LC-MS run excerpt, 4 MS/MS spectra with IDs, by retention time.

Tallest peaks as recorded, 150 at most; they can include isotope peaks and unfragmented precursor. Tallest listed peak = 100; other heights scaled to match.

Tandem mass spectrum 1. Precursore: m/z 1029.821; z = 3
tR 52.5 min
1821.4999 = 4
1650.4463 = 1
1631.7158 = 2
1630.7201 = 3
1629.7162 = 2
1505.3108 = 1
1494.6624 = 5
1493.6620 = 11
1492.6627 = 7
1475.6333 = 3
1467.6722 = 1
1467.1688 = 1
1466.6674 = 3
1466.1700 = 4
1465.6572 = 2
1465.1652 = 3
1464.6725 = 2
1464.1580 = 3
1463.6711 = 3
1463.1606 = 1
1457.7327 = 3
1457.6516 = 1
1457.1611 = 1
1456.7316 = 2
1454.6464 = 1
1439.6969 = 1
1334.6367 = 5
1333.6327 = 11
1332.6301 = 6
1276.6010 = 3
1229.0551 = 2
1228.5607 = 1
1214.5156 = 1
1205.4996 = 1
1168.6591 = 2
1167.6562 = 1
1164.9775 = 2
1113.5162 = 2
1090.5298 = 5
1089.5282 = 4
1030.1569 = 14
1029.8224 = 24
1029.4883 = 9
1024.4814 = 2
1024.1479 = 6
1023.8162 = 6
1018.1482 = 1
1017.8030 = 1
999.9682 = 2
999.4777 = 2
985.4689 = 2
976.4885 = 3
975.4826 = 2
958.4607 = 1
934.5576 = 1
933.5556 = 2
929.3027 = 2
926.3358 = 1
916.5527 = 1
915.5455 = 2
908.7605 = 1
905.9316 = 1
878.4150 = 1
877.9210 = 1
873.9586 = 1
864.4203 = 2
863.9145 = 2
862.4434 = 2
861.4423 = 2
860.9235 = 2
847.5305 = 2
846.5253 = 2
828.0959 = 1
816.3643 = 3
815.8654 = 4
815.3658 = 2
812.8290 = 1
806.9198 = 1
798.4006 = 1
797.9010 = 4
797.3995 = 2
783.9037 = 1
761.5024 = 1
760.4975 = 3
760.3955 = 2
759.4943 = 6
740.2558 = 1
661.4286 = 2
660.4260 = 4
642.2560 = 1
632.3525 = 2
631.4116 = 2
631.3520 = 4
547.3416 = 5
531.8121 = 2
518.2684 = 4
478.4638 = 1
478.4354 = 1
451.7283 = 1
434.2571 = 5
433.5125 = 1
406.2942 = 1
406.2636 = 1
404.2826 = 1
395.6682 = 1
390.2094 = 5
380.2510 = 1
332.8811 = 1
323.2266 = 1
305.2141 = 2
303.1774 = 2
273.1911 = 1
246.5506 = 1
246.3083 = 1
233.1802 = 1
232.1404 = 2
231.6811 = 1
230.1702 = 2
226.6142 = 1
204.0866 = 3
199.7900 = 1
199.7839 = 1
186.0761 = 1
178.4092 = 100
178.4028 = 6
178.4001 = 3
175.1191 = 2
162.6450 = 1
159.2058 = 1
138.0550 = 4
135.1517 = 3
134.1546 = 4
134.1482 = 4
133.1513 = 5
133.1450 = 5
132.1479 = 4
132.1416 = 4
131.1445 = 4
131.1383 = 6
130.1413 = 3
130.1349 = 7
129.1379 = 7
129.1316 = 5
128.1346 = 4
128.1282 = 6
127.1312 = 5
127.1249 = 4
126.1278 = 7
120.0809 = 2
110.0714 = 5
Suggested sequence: [TMTpro]-EIIVSSFSC[Carbamidomethyl]EHC[Carbamidomethyl]GWNNTEIQSAGR with an M+2 precursor
Confidence: 99%
Fragment assignments: 110.0714: Imm-H, 120.0809: Imm-F, 126.1278: reporter ion, 127.1249: reporter ion, 127.1312: reporter ion, 128.1282: reporter ion, 128.1346: reporter ion, 129.1316: reporter ion, 129.1379: reporter ion, 130.1349: reporter ion, 130.1413: reporter ion, 131.1383: reporter ion, 131.1445: reporter ion, 132.1416: reporter ion, 132.1479: reporter ion, 133.1450: reporter ion, 133.1513: reporter ion, 134.1482: reporter ion, 134.1546: reporter ion, 135.1517: reporter ion, 175.1191: y1, 232.1404: y2, 303.1774: y3, 305.2141: whole tag, 390.2094: y4, 406.2636: a1, 434.2571: b1, 518.2684: y5, 547.3416: b2, 631.3520: y6, 632.3525: y6 M+1, 660.4260: b3, 661.4286: b3 M+1, 759.4943: b4, 760.3955: y7, 760.4975: b4 M+1, 761.5024: b4 M+2, 797.3995: b11^2+, 797.9010: b11^2+ M+1, 798.4006: b11^2+ M+2, 815.3658: y14^2+, 815.8654: y14^2+ M+1, 816.3643: y14^2+ M+2, 846.5253: b5, 847.5305: b5 M+1, 861.4423: y8, 862.4434: y8 M+1, 905.9316: b13^2+, 915.5455: b6-H2O, 916.5527: b6-H2O M+1, 933.5556: b6, 934.5576: b6 M+1, 958.4607: y9-NH3, 975.4826: y9, 976.4885: y9 M+1, 1089.5282: y10, 1090.5298: y10 M+1, 1167.6562: b8, 1168.6591: b8 M+1, 1332.6301: y12, 1333.6327: y12 M+1, 1334.6367: y12 M+2, 1456.7316: b10, 1457.7327: b10 M+1, 1475.6333: y13-NH3, 1492.6627: y13, 1493.6620: y13 M+1, 1494.6624: y13 M+2, 1629.7162: y14, 1630.7201: y14 M+1, 1631.7158: y14 M+2

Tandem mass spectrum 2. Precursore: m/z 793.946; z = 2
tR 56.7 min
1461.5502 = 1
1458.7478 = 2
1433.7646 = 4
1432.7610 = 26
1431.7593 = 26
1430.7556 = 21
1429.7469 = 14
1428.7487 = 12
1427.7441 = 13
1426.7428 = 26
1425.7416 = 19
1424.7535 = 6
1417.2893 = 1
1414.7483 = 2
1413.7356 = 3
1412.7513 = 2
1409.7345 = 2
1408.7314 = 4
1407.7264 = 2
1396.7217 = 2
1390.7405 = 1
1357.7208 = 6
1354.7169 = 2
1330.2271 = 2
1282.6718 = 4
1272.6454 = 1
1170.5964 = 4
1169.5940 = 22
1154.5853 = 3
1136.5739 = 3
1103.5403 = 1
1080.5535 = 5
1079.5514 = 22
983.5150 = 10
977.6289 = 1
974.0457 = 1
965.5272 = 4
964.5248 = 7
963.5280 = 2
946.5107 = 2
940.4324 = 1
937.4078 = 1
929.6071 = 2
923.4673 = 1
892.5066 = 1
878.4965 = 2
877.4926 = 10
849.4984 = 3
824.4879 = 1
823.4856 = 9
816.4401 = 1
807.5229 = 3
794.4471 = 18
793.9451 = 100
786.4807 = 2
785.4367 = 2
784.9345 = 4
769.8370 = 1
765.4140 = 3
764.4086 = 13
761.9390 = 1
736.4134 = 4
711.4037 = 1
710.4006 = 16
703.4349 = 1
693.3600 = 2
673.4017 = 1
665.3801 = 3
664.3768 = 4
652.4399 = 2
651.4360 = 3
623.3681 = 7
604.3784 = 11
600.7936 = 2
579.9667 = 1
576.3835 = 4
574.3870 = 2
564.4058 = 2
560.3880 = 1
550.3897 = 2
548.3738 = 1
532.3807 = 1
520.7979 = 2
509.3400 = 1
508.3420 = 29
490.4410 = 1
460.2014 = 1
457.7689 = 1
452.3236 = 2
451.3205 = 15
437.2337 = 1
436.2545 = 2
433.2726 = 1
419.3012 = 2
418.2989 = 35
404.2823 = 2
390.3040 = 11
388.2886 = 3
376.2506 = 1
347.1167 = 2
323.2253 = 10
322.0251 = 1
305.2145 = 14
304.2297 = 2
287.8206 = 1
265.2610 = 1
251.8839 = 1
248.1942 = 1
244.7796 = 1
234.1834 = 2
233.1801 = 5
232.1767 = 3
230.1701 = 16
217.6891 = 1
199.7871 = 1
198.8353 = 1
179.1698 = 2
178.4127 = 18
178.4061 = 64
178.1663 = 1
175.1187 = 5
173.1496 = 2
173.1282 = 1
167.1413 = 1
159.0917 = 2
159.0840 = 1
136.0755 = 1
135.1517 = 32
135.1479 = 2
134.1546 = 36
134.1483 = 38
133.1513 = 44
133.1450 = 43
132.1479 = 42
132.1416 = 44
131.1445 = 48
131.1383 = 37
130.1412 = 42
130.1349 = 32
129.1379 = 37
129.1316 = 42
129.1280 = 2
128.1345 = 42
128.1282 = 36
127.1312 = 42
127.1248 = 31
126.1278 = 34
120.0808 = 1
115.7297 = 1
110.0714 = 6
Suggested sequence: [TMTpro]-LWC[Carbamidomethyl]LSDGK[TMTpro]
Confidence: 99%
Fragment assignments: 126.1278: reporter ion, 127.1248: reporter ion, 127.1312: reporter ion, 128.1282: reporter ion, 128.1345: reporter ion, 129.1280: reporter ion, 129.1316: reporter ion, 129.1379: reporter ion, 130.1349: reporter ion, 130.1412: reporter ion, 131.1383: reporter ion, 131.1445: reporter ion, 132.1416: reporter ion, 132.1479: reporter ion, 133.1450: reporter ion, 133.1513: reporter ion, 134.1483: reporter ion, 134.1546: reporter ion, 135.1479: reporter ion, 135.1517: reporter ion, 159.0917: Imm-W, 305.2145: whole tag, 390.3040: a1, 418.2989: b1, 419.3012: b1 M+1, 451.3205: y1, 452.3236: y1 M+1, 460.2014: int. WC[Carbamidomethyl]L, 508.3420: y2, 576.3835: a2, 604.3784: b2, 623.3681: y3, 710.4006: y4, 711.4037: y4 M+1, 736.4134: a3, 764.4086: b3, 765.4140: b3 M+1, 784.9345: precursor-H2O^2+, 785.4367: precursor-H2O^2+ M+1, 793.9451: precursor^2+, 794.4471: precursor^2+ M+1, 823.4856: y5, 824.4879: y5 M+1, 849.4984: a4, 877.4926: b4, 878.4965: b4 M+1, 946.5107: b5-H2O, 964.5248: b5, 965.5272: b5 M+1, 983.5150: y6, 1079.5514: b6, 1080.5535: b6 M+1, 1136.5739: b7, 1169.5940: y7, 1170.5964: y7 M+1

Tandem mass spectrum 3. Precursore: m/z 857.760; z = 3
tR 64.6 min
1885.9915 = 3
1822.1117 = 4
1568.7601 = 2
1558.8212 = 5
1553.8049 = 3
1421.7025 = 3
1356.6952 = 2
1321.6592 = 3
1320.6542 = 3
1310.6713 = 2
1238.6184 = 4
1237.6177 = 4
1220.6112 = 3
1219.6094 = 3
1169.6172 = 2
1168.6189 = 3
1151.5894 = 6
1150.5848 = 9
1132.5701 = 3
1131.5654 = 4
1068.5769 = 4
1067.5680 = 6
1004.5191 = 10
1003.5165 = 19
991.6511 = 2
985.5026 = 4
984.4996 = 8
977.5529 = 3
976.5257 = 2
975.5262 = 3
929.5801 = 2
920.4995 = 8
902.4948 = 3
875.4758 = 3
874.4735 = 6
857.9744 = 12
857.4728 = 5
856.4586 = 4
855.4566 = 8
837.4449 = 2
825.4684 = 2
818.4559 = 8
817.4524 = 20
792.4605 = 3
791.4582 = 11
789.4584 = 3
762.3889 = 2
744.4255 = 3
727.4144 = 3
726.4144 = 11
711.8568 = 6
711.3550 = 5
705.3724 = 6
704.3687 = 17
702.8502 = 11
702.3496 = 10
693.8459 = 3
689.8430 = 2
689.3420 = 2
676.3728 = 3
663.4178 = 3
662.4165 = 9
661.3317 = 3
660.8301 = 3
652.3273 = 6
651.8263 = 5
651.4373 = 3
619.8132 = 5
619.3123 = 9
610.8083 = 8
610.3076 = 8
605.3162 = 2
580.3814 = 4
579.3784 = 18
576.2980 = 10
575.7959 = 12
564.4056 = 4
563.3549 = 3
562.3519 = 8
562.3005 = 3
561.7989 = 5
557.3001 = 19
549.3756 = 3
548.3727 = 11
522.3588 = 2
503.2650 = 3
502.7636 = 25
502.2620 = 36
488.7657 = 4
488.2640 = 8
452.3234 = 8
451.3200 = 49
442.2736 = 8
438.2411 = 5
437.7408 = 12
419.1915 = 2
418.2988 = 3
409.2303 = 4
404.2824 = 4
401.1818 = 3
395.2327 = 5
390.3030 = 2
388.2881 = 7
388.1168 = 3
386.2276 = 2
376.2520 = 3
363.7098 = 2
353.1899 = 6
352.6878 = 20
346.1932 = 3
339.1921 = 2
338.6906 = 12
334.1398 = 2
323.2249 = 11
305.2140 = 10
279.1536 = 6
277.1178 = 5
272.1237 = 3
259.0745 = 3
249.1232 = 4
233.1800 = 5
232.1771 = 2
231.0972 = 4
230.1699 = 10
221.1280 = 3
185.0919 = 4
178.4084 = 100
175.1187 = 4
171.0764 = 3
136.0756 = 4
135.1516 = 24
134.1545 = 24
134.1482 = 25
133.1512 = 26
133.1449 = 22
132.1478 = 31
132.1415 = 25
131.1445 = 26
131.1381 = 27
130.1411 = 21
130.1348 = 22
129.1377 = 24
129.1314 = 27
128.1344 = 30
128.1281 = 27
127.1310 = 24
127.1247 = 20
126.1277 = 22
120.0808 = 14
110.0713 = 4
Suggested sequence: [TMTpro]-HDFIGEFSTTFEEM[Oxidation]QK[TMTpro] with an M+1 precursor
Confidence: 99%
Fragment assignments: 110.0713: Imm-H, 120.0808: Imm-F, 126.1277: reporter ion, 127.1247: reporter ion, 127.1310: reporter ion, 128.1281: reporter ion, 128.1344: reporter ion, 129.1314: reporter ion, 129.1377: reporter ion, 130.1348: reporter ion, 130.1411: reporter ion, 131.1381: reporter ion, 131.1445: reporter ion, 132.1415: reporter ion, 132.1478: reporter ion, 133.1449: reporter ion, 133.1512: reporter ion, 134.1482: reporter ion, 134.1545: reporter ion, 135.1516: reporter ion, 221.1280: int. TF-CO, 249.1232: int. TF, 277.1178: int. EF, 279.1536: b2^2+, 305.2140: whole tag, 334.1398: int. GEF, 352.6878: b3^2+, 353.1899: b3^2+ M+1, 363.7098: y3^2+, 409.2303: b4^2+, 437.7408: b5^2+, 438.2411: b5^2+ M+1, 442.2736: b1, 451.3200: y1, 452.3234: y1 M+1, 502.2620: b6^2+, 502.7636: b6^2+ M+1, 503.2650: b6^2+ M+2, 557.3001: b2, 562.3519: y2-NH3, 563.3549: y2-NH3 M+1, 575.7959: b7^2+, 576.2980: b7^2+ M+1, 579.3784: y2, 580.3814: y2 M+1, 610.3076: b8-H2O^2+, 610.8083: b8-H2O^2+ M+1, 619.3123: b8^2+, 619.8132: b8^2+ M+1, 660.8301: b9-H2O^2+, 661.3317: b9-H2O^2+ M+1, 662.4165: y3-CH4SO, 663.4178: y3-CH4SO M+1, 676.3728: a3, 704.3687: b3, 705.3724: b3 M+1, 711.3550: b10-H2O^2+, 711.8568: b10-H2O^2+ M+1, 726.4144: y3, 727.4144: y3 M+1, 789.4584: a4, 791.4582: y4-CH4SO, 792.4605: y4-CH4SO M+1, 817.4524: b4, 818.4559: b4 M+1, 837.4449: y4-H2O, 855.4566: y4, 856.4586: y4 M+1, 874.4735: b5, 875.4758: b5 M+1, 920.4995: y5-CH4SO, 975.5262: a6, 976.5257: a6 M+1, 984.4996: y5, 985.5026: y5 M+1, 1003.5165: b6, 1004.5191: b6 M+1, 1067.5680: y6-CH4SO, 1068.5769: y6-CH4SO M+1, 1131.5654: y6, 1132.5701: y6 M+1, 1150.5848: b7, 1151.5894: b7 M+1, 1168.6189: y7-CH4SO, 1169.6172: y7-CH4SO M+1, 1219.6094: b8-H2O, 1220.6112: b8-H2O M+1, 1237.6177: b8, 1238.6184: b8 M+1, 1320.6542: b9-H2O, 1321.6592: b9-H2O M+1, 1356.6952: y9-CH4SO, 1421.7025: b10-H2O, 1568.7601: b11-H2O

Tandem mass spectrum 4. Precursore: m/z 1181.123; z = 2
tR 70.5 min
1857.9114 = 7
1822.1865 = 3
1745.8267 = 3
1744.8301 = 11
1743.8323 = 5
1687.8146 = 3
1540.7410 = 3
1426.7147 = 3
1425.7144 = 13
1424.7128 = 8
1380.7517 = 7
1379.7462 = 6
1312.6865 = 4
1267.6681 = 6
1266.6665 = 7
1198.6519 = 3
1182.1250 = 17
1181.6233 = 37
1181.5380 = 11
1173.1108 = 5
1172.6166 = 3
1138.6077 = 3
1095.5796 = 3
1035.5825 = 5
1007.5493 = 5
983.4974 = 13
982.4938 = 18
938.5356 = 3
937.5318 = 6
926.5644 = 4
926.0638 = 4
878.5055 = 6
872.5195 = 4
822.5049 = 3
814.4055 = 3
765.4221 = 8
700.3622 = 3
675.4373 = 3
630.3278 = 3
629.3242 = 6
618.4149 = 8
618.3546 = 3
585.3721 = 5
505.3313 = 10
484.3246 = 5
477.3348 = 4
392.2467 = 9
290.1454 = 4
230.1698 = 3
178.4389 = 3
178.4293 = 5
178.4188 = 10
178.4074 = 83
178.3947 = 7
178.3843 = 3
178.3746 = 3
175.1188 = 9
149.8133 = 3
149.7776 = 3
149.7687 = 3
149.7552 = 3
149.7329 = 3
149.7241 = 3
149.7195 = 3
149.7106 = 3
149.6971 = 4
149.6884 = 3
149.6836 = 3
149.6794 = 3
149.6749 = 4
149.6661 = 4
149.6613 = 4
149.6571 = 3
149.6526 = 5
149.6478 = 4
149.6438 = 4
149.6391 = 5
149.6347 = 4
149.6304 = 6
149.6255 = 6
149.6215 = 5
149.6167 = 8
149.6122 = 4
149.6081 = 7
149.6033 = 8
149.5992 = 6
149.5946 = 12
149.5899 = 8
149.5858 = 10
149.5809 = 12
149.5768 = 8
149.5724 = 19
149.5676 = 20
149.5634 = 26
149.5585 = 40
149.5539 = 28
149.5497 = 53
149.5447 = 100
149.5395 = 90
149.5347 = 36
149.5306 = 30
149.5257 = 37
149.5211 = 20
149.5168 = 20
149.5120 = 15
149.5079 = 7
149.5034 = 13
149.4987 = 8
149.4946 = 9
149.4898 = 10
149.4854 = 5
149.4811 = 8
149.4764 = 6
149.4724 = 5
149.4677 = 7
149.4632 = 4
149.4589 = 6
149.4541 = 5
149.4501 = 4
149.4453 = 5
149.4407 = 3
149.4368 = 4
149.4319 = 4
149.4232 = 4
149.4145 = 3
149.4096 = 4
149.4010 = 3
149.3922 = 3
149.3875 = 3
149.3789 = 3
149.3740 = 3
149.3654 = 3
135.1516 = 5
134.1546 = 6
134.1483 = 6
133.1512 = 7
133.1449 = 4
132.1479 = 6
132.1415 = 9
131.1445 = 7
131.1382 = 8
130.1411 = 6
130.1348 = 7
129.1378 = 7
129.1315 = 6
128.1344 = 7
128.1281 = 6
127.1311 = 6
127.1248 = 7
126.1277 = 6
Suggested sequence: [TMTpro]-SILGFDSNQLPANAPIEDR
Confidence: 90%
Fragment assignments: 126.1277: reporter ion, 127.1248: reporter ion, 127.1311: reporter ion, 128.1281: reporter ion, 128.1344: reporter ion, 129.1315: reporter ion, 129.1378: reporter ion, 130.1348: reporter ion, 130.1411: reporter ion, 131.1382: reporter ion, 131.1445: reporter ion, 132.1415: reporter ion, 132.1479: reporter ion, 133.1449: reporter ion, 133.1512: reporter ion, 134.1483: reporter ion, 134.1546: reporter ion, 135.1516: reporter ion, 175.1188: y1, 290.1454: y2, 392.2467: b1, 477.3348: a2, 505.3313: b2, 618.4149: b3, 629.3242: y5, 630.3278: y5 M+1, 675.4373: b4, 700.3622: y6, 814.4055: y7, 822.5049: b5, 937.5318: b6, 938.5356: b6 M+1, 982.4938: y9, 983.4974: y9 M+1, 1095.5796: y10, 1138.6077: b8, 1172.6166: precursor-NH3^2+, 1173.1108: precursor-NH3^2+ M+1, 1266.6665: b9, 1267.6681: b9 M+1, 1379.7462: b10, 1380.7517: b10 M+1, 1424.7128: y13, 1425.7144: y13 M+1, 1426.7147: y13 M+2, 1743.8323: y16

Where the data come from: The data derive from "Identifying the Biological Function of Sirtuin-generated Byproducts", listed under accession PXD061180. Species: Homo sapiens. Sample conditions: strain: HCT116; material: cell lysate; extract: soluble fraction after 48-58 °C heat gradient; multiplexed treatments: water control, O-acetyl-ADP-ribose, ADP-ribose, nicotinamide, NAD, AMP (1 mM each). The peptides come from proteins digested with trypsin. Measured on Orbitrap Fusion Lumos (HCD).